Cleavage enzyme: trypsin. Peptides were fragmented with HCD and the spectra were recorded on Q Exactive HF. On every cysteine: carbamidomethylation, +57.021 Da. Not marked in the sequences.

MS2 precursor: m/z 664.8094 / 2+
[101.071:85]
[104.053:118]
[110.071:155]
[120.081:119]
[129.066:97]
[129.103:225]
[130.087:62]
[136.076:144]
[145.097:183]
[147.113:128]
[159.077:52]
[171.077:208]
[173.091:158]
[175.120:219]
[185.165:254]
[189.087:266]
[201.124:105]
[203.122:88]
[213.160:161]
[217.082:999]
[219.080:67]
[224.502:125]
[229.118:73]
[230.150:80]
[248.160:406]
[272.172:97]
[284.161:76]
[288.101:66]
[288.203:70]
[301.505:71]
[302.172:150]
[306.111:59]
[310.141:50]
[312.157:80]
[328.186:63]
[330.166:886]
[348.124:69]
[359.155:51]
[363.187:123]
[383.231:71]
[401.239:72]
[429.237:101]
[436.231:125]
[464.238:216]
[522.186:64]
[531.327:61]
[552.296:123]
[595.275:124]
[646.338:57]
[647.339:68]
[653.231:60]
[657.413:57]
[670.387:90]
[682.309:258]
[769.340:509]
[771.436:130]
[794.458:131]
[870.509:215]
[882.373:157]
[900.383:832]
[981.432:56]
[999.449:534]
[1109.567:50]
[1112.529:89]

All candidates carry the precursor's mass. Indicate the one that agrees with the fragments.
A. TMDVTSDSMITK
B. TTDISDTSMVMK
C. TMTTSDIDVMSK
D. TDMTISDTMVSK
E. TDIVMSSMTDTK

E fits best.

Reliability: confident
Matched peaks: 217.082: b2+ | 330.166: b3+ | 900.383: y8+ | 999.449: y9+ | 769.340: y7+ | 248.160: y2+ | 189.087: a2+ | 682.309: y6+ | 185.165: int. IV-CO | 129.103: y1-H2O+ | 464.238: y4+ | 213.160: int. IV | 882.373: y8-H2O+ | 302.172: a3+ | 147.113: y1+ | 595.275: y5+ | 363.187: y3+ | 104.053: imm. M | 201.124: int. DI-CO | 429.237: b4+ | 1112.529: y10+ | 230.150: y2-H2O+ | 312.157: b3-H2O+ | 229.118: int. DI | 401.239: a4+ | 348.124: int. MTD | 219.080: int. MS | 288.101: int. MSS-H2O | 328.186: int. DIV | 130.087: y1-NH3+ | 306.111: int. MSS | 981.432: y9-H2O+